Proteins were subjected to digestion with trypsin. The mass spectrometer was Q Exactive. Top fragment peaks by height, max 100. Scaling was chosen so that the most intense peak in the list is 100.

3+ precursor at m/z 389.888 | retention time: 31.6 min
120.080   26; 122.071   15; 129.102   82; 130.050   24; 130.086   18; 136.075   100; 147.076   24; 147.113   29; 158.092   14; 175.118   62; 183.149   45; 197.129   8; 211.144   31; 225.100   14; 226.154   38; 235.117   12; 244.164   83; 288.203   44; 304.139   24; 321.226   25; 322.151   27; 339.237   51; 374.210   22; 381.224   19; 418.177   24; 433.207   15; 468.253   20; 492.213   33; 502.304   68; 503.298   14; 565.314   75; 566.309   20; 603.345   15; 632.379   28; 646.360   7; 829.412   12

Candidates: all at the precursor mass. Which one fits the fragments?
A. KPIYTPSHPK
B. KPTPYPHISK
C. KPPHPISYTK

A, that is, KPIYTPSHPK. Tally of matched b and y ions: 10 for A, 2 for B and 2 for C.

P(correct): 99%
Ion assignments:
129.102 y1-H2O
130.086 y1-NH3
136.075 imm(Y)
147.113 y1
183.149 internal-PI-CO
211.144 internal-PI
226.154 b2
235.117 internal-HP
244.164 y2
304.139 internal-PSH-H2O
321.226 b3-H2O
322.151 internal-PSH
339.237 b3
381.224 y3
468.253 y4
502.304 b4
565.314 y5
603.345 b5
829.412 y7